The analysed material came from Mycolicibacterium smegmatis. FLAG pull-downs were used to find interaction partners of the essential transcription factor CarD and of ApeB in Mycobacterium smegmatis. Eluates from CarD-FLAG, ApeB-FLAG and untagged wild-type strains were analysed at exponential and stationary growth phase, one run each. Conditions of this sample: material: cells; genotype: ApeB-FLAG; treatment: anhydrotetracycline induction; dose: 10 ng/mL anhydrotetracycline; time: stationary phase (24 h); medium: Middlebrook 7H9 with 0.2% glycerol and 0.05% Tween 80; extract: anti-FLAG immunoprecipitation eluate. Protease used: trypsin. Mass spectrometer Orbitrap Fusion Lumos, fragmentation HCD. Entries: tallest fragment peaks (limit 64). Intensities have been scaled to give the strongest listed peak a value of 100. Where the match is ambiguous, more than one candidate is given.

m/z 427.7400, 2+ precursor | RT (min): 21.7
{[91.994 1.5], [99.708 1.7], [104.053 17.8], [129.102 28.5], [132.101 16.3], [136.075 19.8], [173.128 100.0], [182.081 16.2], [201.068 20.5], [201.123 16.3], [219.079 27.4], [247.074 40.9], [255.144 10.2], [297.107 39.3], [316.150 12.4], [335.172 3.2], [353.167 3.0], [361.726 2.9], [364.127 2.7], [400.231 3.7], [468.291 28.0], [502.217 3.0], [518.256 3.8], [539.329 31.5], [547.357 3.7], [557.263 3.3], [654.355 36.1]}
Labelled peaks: [(468.291, "y4"), (539.329, "y5 +A"), (654.355, "y6 +D"), (201.123, "b2 +SI"), (316.150, "b3 +D"), (255.144, "y2-NH3"), (173.128, "a2")]
Best match: SIDAPVPR
Conf.: 0.90
Modifications: none; Elemental formula: C37H63N11O12; Calculated mass: 853.4658 Da; Error: -0.4 ppm; Intensity explained: 47%; Backbone bonds with an ion: 3 of 7; From protein: Unidentified antibiotic-transport integral membrane ABC transporter (MSMEI_3038, I7G1A7); Residues: 209-216; Residues the ladder does not order: S1-I2, P5-R8